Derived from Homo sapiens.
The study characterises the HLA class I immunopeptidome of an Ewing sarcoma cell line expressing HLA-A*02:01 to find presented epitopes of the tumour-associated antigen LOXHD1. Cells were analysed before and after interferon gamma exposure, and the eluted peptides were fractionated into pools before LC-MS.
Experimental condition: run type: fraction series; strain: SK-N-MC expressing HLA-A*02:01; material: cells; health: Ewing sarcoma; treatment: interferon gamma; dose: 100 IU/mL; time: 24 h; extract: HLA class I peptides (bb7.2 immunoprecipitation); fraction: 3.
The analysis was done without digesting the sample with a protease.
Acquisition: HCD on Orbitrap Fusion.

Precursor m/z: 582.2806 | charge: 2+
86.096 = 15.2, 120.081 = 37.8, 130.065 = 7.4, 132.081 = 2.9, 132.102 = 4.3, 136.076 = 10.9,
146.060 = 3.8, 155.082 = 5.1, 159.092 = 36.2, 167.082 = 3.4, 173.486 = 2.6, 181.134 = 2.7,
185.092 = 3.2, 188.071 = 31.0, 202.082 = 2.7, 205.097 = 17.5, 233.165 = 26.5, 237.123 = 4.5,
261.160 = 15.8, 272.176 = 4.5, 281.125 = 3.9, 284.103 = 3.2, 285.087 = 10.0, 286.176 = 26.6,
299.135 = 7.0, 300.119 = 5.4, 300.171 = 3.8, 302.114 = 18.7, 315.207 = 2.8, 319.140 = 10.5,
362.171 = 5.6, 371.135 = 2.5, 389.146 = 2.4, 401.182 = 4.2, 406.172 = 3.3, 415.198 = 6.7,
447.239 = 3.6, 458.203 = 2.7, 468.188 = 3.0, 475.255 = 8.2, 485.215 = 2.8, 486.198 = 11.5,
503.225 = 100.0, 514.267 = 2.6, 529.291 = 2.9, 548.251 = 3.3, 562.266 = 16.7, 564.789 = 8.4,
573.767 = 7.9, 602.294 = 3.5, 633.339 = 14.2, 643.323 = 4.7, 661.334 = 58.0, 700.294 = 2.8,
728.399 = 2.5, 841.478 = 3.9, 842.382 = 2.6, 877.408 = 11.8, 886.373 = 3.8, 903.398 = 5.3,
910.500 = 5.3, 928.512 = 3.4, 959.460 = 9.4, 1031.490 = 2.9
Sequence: FLWDVPSNW (secure, 99%)
Modifications: none; Molecular formula: C58H74N12O14; Calculated monoisotopic mass: 1162.5447 Da; Precursor error: +1.6 ppm; Bond coverage: 7 of 8; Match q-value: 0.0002; From protein: Fatty acid synthase (FASN, P49327); Protein's organism: Homo sapiens; Precursor neutral mass: 1162.547 Da; Stretches of unproven order: F1-L2
Annotated peaks: 503.225 is y4 | 661.334 is b5 | 120.081 is F immonium | 159.092 is W immonium | 233.165 is a2 | 302.114 is y2-NH3 | 205.097 is y1 | 562.266 is b4 | 261.160 is b2 | 86.096 is L/I immonium | 633.339 is a5 | 486.198 is y4-NH3 | 319.140 is y2 | 959.460 is b8 | 573.767 is precursor-NH3^2+ | 299.135 is int PSN | 415.198 is int LWD | 903.398 is y7 | 643.323 is b5-H2O | 272.176 is int LW-CO | 401.182 is int WDV | 281.125 is int PSN-H2O | 300.171 is int LW | 886.373 is y7-NH3 | 447.239 is b3 | 602.294 is y5 | 167.082 is int PS-H2O | 406.172 is y3 | 185.092 is int PS | 700.294 is y6-NH3 | 485.215 is y4-H2O | 202.082 is int SN | 514.267 is int LWDV | 389.146 is y3-NH3